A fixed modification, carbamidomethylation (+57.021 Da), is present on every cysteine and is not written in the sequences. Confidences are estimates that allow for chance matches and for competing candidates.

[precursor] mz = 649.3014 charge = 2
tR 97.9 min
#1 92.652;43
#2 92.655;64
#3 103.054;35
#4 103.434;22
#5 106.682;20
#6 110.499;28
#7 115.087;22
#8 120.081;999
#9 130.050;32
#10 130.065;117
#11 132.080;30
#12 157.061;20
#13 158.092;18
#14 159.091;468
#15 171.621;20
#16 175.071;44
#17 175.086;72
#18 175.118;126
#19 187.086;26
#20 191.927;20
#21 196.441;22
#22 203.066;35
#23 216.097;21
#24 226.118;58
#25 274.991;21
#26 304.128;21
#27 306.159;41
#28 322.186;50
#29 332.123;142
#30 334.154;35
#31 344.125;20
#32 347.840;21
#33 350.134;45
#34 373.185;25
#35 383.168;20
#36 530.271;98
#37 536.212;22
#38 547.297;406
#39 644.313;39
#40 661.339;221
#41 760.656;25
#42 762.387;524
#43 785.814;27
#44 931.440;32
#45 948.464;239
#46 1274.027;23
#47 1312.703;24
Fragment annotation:
175.12,y1 +R
322.19,y2 +F
547.30,y4 +PQ
661.34,y5 +N
762.39,y6 +T
948.46,y7 +W
203.07,b2 +DS
350.13,b3 +F
536.21,b4 +W
158.09,y1-NH3
530.27,y4-NH3
644.31,y5-NH3
373.19,y6-NH3²⁺
931.44,y7-NH3
332.12,b3-H2O
175.07,a2
216.10,int TN
226.12,int PQ
306.16,int FW-CO
334.15,int FW
120.08,imm. F
159.09,imm. W
Assignment: DSFWTNPQFR - 0.99
Formula: C60H80N16O17
Calculated mass: 1296.5887 Da
Mass error: -0.4 ppm
Bond coverage: 7 of 9
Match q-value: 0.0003
Observed mass: 1296.588 Da

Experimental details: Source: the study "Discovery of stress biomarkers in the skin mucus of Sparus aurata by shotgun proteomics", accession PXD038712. Derived from Sparus aurata. The sample: material: skin mucus; treatment: hypoxia. Proteins were digested with trypsin. Recorded on Q Exactive.